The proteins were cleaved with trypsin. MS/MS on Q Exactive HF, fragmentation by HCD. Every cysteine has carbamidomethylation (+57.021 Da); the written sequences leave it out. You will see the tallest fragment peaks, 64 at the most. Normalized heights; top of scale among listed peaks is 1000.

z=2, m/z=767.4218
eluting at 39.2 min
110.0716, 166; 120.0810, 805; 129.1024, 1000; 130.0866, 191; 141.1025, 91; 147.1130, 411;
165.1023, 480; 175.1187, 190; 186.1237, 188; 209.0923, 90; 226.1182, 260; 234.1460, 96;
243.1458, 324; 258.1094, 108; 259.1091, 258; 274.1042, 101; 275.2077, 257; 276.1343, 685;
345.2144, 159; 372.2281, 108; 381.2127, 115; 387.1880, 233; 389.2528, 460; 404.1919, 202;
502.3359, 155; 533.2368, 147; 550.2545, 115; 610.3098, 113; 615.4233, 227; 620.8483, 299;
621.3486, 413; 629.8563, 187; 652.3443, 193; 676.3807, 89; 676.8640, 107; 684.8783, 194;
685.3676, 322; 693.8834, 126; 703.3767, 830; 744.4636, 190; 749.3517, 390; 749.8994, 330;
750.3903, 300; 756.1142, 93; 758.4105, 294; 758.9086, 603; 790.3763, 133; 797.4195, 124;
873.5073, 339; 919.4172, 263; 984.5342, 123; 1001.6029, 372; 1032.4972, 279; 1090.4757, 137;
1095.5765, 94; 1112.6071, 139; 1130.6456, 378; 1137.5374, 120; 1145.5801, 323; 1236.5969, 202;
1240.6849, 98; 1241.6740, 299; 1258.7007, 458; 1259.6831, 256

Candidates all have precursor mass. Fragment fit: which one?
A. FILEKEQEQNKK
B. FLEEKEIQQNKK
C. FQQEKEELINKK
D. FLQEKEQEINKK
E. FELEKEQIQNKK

The answer is C, FQQEKEELINKK.

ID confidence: 0.99
Interpreted peaks: y1 (147.1130); y2 (275.2077); y3 (389.2528); y4 (502.3359); y5 (615.4233); y6 (744.4636); y7 (873.5073); y8 (1001.6029); y9 (1130.6456); y10 (1258.7007); y10++ (629.8563); y11++ (693.8834); b2 (276.1343); b3 (404.1919); b4 (533.2368); b6 (790.3763); b7 (919.4172); b8 (1032.4972); b9 (1145.5801); y1-H2O (129.1024); y1-NH3 (130.0866); y3-NH3 (372.2281); y10-H2O (1240.6849); y10-NH3 (1241.6740); y10-H2O++ (620.8483); y10-NH3++ (621.3486); y11-H2O++ (684.8783); b2-NH3 (259.1091); b11-H2O++ (685.3676); parent-H2O++ (758.4105); parent-NH3++ (758.9086); int(NK) (243.1458); int(QE) (258.1094); int(EKE) (387.1880); imm(F) (120.0810)